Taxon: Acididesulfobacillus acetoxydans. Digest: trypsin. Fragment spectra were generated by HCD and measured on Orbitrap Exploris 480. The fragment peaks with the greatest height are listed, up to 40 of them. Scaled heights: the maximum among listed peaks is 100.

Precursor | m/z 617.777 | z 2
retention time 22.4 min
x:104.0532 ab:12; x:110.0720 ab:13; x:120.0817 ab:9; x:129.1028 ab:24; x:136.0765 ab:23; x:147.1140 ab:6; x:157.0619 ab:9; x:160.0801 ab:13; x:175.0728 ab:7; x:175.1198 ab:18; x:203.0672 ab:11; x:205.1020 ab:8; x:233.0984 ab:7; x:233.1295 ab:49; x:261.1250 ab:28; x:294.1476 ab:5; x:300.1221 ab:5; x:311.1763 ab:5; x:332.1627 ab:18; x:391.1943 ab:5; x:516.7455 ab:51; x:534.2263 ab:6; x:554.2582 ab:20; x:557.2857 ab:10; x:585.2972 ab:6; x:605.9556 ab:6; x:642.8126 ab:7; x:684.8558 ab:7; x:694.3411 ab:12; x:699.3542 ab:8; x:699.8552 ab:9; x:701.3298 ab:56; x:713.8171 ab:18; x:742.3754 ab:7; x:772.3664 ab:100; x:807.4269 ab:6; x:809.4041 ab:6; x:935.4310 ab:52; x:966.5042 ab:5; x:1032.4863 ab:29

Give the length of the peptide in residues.
The peptide has 10 residues.

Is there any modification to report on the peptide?
The answer is no.

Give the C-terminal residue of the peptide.
It is arginine (R).

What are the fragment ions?
175.12,y1 +R
391.19,y3 +SE
554.26,y4 +Y
701.33,y5 +F
772.37,y6 +A
935.43,y7 +Y
1032.49,y8 +P
516.75,y8²⁺
203.07,b2 +SD
300.12,b3 +P
534.23,b5 +YA
175.07,a2
233.13,internal-PY-CO
261.13,internal-PY
332.16,internal-PYA
120.08,Imm-F
136.08,Imm-Y

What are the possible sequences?
SDPYAFYSER (secure, 99%)

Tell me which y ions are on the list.
y1, y3, y4, y5, y6, y7 and y8.

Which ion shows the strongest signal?
The ion y6 accounts for m/z 772.3664: the last 6 residues (AFYSER), charge 1+.